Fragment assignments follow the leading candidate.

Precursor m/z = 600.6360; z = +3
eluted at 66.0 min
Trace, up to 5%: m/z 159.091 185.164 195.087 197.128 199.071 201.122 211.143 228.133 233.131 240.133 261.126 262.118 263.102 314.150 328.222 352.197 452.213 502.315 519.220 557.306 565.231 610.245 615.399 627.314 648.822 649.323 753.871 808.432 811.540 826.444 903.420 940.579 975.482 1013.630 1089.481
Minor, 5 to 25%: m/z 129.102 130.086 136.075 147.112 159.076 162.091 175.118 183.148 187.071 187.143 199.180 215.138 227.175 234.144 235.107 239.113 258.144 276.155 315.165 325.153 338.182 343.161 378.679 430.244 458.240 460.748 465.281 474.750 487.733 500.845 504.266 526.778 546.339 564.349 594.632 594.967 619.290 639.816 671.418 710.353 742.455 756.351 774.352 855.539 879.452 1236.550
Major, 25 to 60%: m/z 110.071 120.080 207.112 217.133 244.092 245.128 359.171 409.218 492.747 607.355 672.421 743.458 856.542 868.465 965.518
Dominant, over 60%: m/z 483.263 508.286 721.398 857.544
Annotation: no assignments
ID: no confident match
Precursor neutral mass: 1798.886 Da

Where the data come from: Recorded for this sample: organism: Aurantiochytrium limacinum; strain: ATCC MYA-1381. Protease: trypsin. Setup: Orbitrap Fusion Lumos, HCD.